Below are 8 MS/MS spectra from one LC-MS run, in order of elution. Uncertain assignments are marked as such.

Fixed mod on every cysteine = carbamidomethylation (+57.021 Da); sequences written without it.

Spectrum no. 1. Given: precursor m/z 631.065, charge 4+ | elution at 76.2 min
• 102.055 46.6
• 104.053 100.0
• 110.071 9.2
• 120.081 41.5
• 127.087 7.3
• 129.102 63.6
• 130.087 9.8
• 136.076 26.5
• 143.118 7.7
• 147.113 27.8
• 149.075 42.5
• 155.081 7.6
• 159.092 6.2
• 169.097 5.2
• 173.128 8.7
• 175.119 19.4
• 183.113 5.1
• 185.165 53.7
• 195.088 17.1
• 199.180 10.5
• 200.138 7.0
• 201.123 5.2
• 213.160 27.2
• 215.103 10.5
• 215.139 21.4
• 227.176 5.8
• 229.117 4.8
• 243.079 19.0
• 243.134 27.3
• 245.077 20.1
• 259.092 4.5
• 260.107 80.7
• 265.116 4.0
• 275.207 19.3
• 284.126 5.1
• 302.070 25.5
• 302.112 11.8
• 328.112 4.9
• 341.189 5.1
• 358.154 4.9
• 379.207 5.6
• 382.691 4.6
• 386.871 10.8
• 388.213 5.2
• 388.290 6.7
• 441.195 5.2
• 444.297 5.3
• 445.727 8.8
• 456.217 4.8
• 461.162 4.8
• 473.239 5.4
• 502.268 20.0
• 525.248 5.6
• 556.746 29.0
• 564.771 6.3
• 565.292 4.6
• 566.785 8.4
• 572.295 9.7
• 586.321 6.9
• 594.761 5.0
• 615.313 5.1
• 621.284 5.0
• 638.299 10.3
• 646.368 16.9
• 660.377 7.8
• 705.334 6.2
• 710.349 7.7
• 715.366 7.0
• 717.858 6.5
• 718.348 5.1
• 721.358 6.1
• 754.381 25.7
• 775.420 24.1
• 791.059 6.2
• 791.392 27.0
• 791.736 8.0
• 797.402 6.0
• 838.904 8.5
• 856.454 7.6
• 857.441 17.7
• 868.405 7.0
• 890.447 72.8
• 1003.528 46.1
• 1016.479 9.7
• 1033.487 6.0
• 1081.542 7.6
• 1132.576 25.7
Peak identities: {"y(1) +K": 147.113, "y(2) +K": 275.207, "y(3) +L": 388.290, "y(5) +EE": 646.368, "y(6) +E": 775.420, "y(6)(2+)": 388.213, "y(7) +D": 890.447, "y(7)(2+)": 445.727, "y(8) +L": 1003.528, "y(8)(2+)": 502.268, "y(9) +E": 1132.576, "y(9)(2+)": 566.785, "y(18)(2+)": 1081.542, "y(18)(3+)": 721.358, "y(19)(3+) +V": 754.381, "b(2) +MQ": 260.107, "b(11)(2+)": 638.299, "y(1)-H2O": 129.102, "y(1)-NH3": 130.087, "y(6)-H2O(2+)": 379.207, "b(2)-NH3": 243.079, "b(10)-H2O(2+)": 564.771, "int. TV-CO": 173.128, "int. TV-H2O": 183.113, "int. TV": 201.123, "int. VD": 215.103, "int. EL-CO": 215.139, "int. LD": 229.117, "int. EL": 243.134, "int. DE": 245.077, "int. EE": 259.092, "int. KNTE": 473.239, "Imm-E": 102.055, "Imm-M": 104.053}
Peptide: MQVDETVKNTELELDEEELKK picked at isotope +1
P(correct): 0.99
Molecular formula: C106H178N26O42S
Explained intensity: 56%
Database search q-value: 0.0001

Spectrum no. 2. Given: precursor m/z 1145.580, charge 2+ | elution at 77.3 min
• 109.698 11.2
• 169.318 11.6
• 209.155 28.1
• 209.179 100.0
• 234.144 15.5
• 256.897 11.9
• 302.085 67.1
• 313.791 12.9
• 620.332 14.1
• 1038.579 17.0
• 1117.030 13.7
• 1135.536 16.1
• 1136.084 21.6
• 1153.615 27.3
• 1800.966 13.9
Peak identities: {"y(2) +SK": 234.144, "y(5) +CLL": 620.332, "y(9)": 1135.536, "b(9)": 1038.579, "b(10) +D": 1153.615, "p-NH3(2+)": 1136.084}
Peptide: RLEEQGILVDEEQECLLSK picked at isotope +2
P(correct): 0.60

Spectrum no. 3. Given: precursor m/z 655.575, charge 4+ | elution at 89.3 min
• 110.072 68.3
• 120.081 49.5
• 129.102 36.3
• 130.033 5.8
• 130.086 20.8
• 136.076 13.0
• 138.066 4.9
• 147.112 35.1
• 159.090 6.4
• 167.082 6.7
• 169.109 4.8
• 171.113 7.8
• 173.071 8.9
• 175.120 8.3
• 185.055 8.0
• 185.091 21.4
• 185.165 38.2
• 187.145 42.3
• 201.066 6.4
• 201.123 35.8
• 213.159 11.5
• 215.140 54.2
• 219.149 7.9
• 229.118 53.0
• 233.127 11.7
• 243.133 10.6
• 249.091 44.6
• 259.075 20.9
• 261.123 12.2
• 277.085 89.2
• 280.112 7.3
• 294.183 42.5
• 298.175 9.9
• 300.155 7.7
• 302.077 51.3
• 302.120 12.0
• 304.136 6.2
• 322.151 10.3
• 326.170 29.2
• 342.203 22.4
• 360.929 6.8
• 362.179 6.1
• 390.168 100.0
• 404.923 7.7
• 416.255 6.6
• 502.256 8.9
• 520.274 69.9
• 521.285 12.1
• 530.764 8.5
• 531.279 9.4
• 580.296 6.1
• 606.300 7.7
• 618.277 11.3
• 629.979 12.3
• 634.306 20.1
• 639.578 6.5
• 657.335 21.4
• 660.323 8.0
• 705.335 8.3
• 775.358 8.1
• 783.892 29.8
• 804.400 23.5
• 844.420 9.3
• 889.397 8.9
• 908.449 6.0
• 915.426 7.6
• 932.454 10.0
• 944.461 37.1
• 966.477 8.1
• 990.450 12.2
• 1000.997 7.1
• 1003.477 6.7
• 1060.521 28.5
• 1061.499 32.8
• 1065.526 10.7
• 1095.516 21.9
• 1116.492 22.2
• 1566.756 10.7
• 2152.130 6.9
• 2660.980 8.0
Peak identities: {"y(1) +K": 147.112, "y(2) +F": 294.183, "y(4) +PE": 520.274, "y(5) +H": 657.335, "y(6) +F": 804.400, "y(7) +Q": 932.454, "y(8)(2+) +A": 502.256, "y(9) +G": 1060.521, "y(9)(2+)": 530.764, "y(10)(2+) +V": 580.296, "y(13) +PYF": 1566.756, "y(13)(2+)": 783.892, "y(16)(2+) +PSH": 944.461, "y(16)(3+)": 629.979, "y(17)(2+) +L": 1000.997, "y(18)(2+) +E": 1065.526, "b(2) +M[+15.9949]E": 277.085, "b(3) +I": 390.168, "b(5) +VE": 618.277, "y(1)-H2O": 129.102, "y(1)-NH3": 130.086, "y(7)-NH3": 915.426, "b(2)-H2O": 259.075, "b(3)-CH4SO": 326.170, "a(2)": 249.091, "a(3)": 362.179, "int. PS-H2O": 167.082, "int. PS": 185.091, "int. IV-CO": 185.165, "int. VE-CO": 201.123, "int. IV": 213.159, "int. EI-CO": 215.140, "int. VE": 229.118, "int. PY-CO": 233.127, "int. EI": 243.133, "int. PY": 261.123, "int. LPS": 298.175, "int. PSH": 322.151, "int. EIV": 342.203, "Imm-H": 110.072, "Imm-F": 120.081, "Imm-Y": 136.076}
Peptide: M[+15.9949]EIVELPSHPYFVGAQFHPEFK picked at isotope +1
P(correct): 0.99
Molecular formula: C124H176N28O33S
Explained intensity: 72%
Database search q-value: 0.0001

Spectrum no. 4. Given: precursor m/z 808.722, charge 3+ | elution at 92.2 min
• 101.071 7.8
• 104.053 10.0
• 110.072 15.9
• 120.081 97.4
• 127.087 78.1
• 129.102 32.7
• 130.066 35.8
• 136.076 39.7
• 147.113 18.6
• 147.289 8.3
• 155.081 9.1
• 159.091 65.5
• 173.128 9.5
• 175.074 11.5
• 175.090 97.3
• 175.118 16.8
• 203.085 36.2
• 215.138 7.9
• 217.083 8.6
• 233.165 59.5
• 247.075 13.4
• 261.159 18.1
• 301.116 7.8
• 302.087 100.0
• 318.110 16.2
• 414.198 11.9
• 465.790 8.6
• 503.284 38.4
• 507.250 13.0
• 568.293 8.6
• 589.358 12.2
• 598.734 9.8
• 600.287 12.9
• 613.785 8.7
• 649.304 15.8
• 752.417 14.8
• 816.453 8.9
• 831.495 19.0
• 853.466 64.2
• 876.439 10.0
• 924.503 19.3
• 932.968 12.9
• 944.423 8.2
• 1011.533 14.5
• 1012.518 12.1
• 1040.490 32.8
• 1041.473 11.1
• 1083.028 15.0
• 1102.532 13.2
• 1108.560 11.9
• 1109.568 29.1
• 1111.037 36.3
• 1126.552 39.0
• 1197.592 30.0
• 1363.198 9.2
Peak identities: {"y(1) +K": 147.113, "y(5)": 589.358, "y(6) +Y": 752.417, "y(7) +T": 853.466, "y(8) +A": 924.503, "y(9) +S": 1011.533, "y(10) +D": 1126.552, "y(11) +A": 1197.592, "y(20)(2+)": 1111.037, "b(2) +AM": 203.085, "b(3) +D": 318.110, "b(10)": 1040.490, "b(11)(2+) +W": 613.785, "b(12)(2+) +A": 649.304, "y(1)-H2O": 129.102, "y(10)-H2O": 1108.560, "y(20)-NH3(2+)": 1102.532, "a(2)": 175.090, "int. SE": 217.083, "int. MD": 247.075, "Imm-Q": 101.071, "Imm-M": 104.053, "Imm-H": 110.072, "Imm-Y": 136.076, "Imm-W": 159.091, "y(10)-H2O+i": 1109.568}
Peptide: AMDSLQSHGLWADSATYSELIK picked at isotope +1
P(correct): 0.99
Molecular formula: C106H163N27O36S
Explained intensity: 51%
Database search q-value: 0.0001
From protein: Pentatricopeptide repeat-containing protein At2g03880, mitochondrial (PCMP-H44, Q9SI53)

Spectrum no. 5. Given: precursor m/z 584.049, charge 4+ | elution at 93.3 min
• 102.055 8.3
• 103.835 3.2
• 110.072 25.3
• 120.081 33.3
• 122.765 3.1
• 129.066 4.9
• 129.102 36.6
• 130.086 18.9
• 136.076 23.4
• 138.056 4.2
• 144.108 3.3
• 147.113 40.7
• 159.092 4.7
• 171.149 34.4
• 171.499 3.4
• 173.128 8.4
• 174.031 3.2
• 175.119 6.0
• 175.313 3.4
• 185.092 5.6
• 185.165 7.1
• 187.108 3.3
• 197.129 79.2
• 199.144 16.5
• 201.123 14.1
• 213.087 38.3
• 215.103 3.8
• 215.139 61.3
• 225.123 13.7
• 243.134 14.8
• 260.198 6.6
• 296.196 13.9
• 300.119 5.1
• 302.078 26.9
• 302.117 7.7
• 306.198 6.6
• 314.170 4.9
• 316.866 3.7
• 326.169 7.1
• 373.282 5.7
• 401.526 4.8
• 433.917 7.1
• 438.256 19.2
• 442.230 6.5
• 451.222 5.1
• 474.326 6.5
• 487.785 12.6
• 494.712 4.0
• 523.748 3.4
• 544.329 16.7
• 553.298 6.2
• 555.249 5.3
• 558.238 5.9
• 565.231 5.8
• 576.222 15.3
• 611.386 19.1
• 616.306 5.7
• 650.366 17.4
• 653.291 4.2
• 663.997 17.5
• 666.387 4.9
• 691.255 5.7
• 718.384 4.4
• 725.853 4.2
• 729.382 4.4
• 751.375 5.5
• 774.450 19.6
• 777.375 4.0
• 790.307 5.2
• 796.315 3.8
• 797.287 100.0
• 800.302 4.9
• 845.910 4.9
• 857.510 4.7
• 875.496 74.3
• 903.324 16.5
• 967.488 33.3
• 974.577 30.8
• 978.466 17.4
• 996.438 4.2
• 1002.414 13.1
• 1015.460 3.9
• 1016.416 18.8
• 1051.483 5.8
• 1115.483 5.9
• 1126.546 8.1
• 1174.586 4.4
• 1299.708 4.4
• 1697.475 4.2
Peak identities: {"y(1) +K": 147.113, "y(2) +I": 260.198, "y(3) +L": 373.282, "y(4) +T": 474.326, "y(5) +H": 611.386, "y(5)(2+)": 306.198, "y(6) +Y": 774.450, "y(7) +T": 875.496, "y(7)(2+)": 438.256, "y(8) +V": 974.577, "y(8)(2+)": 487.785, "y(9)(2+) +I": 544.329, "y(11) +PD": 1299.708, "y(11)(2+)": 650.366, "y(11)(3+)": 433.917, "y(17)(3+)": 663.997, "b(2) +EL": 243.134, "y(1)-H2O": 129.102, "y(1)-NH3": 130.086, "b(2)-H2O": 225.123, "a(1)": 102.055, "a(2)": 215.139, "int. VT-CO": 173.128, "int. SP": 185.092, "int. VD-CO": 187.108, "int. VT": 201.123, "int. PD": 213.087, "int. VD": 215.103, "int. SPD": 300.119, "int. PDI": 326.169, "Imm-H": 110.072, "Imm-F": 120.081, "Imm-Y": 136.076}
Peptide: ELVDM[+15.9949]HGFSPDIVTYHTLIK picked at isotope +2
P(correct): 0.98
Molecular formula: C106H163N25O32S
Explained intensity: 51%
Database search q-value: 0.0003

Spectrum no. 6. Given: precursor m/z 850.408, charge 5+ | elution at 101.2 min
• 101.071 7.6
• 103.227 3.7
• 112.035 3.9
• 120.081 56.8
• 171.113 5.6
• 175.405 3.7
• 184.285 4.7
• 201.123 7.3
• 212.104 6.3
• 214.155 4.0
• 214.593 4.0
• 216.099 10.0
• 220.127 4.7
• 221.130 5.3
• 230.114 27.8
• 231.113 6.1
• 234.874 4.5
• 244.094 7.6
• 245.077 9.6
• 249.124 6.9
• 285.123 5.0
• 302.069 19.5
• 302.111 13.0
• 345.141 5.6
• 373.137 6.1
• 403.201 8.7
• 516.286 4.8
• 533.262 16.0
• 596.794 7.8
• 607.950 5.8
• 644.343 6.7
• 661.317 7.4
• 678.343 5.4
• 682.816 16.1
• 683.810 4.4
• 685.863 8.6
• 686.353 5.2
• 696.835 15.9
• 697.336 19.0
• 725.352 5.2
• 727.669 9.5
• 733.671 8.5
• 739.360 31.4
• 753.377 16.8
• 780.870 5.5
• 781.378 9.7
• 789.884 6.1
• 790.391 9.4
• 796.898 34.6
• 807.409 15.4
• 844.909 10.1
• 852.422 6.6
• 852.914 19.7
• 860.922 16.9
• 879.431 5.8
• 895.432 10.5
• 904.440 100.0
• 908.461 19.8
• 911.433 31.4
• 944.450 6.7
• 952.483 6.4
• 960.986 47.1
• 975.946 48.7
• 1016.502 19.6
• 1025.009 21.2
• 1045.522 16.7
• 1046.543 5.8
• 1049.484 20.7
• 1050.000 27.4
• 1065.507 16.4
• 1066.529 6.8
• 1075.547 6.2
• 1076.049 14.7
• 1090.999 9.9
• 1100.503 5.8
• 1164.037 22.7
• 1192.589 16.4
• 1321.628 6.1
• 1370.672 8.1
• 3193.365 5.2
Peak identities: {"y(4)": 403.201, "y(5) +L": 516.286, "y(6) +Q": 644.343, "y(7) +Y": 807.409, "y(8) +T": 908.461, "y(9) +H": 1045.522, "y(10) +F": 1192.589, "y(10)(2+)": 596.794, "y(11) +E": 1321.628, "y(11)(2+)": 661.317, "y(12)(2+) +A": 696.835, "y(13)(2+) +I": 753.377, "y(14)(2+) +S": 796.898, "y(15)(2+) +Q": 860.922, "y(16)(2+) +S": 904.440, "y(17)(2+) +L": 960.986, "y(18)(2+) +Q": 1025.009, "y(19)(2+) +T": 1075.547, "b(2) +IS": 201.123, "b(9)": 1065.507, "b(9)(2+)": 533.262, "b(12)(2+) +PSD": 682.816, "b(13)(2+) +L": 739.360, "b(14)(2+) +T": 789.884, "b(16)(2+) +QD": 911.433, "b(16)(3+)": 607.950, "b(17)(2+) +E": 975.946, "b(18)(2+) +F": 1049.484, "b(19)(3+) +T": 733.671, "b(20)(2+) +Q": 1164.037, "y(7)-NH3": 790.391, "y(15)-NH3(2+)": 852.422, "y(16)-H2O(2+)": 895.432, "y(17)-NH3(2+)": 952.483, "y(18)-NH3(2+)": 1016.502, "y(19)-H2O(2+)": 1066.529, "b(14)-H2O(2+)": 780.870, "b(14)-NH3(2+)": 781.378, "b(15)-H2O(2+)": 844.909, "b(19)-H2O(2+)": 1090.999, "int. LG": 171.113, "int. QT-H2O": 212.104, "int. SQ": 216.099, "int. FT-CO": 221.130, "int. QT": 230.114, "int. FT-H2O": 231.113, "int. QD": 244.094, "int. DE": 245.077, "int. FT": 249.124, "int. TQD": 345.141, "int. QDE": 373.137, "Imm-Q": 101.071, "Imm-F": 120.081, "y(12)(2+)+i": 697.336, "y(19)(2+)+i": 1076.049}
Peptide: ISTLHHQTM[+15.9949]PSDLTQDEFTQLSQSIAEFHTYQLGNGR picked at isotope +1
P(correct): 0.98
Molecular formula: C183H280N52O63S
Explained intensity: 82%
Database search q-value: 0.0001

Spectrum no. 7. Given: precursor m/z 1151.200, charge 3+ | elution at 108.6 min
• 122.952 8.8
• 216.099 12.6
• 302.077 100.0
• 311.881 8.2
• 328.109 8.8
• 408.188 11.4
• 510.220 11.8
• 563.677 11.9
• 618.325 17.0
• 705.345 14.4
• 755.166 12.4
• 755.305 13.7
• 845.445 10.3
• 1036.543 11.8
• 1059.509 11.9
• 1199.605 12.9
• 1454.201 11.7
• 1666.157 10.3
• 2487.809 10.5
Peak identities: {"y(3) +TCK": 408.188, "y(5) +PL": 618.325, "y(9)": 1036.543, "y(10) +Y": 1199.605, "b(2) +QS": 216.099, "b(3)-NH3": 328.109}
Peptide: QSETVSSAEEDALKWNTDCVYFLASPLTCK picked at isotope +2
P(correct): 0.50
Alternative assignments: QSETVSSAEEDALKWN[+0.9840]TDCVYFLASPLTCK picked at isotope +1 0.10
Deamidation and a 13C precursor both add about 1 Da.

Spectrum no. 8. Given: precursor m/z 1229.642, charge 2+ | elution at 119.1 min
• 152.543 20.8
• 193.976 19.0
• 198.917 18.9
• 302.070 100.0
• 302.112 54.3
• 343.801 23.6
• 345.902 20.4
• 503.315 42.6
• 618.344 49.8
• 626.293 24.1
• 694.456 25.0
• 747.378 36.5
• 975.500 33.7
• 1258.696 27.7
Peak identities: {"y(5)": 503.315, "y(6) +N[+0.9840]": 618.344, "y(7) +E": 747.378, "y(9) +EV": 975.500, "y(12) +GLL": 1258.696, "b(6)-H2O": 626.293}
Peptide: WSSPVSVSELQGLLEVEN[+0.9840]GLSVK
P(correct): 0.30
Alternative assignments: WSSPVSVSEIQGLLEVEN[+0.9840]GLSVK 0.30
The sequence fits with Ile and with Leu.

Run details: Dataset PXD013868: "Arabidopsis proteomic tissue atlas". The sample derives from Arabidopsis thaliana. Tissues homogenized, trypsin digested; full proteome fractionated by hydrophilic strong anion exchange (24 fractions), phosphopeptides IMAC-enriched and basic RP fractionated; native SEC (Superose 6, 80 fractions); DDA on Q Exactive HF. Sample details: strain: Columbia-0; genotype: wild type. The proteins had been digested by trypsin. Acquisition details: instrument Q Exactive HF, fragmentation HCD.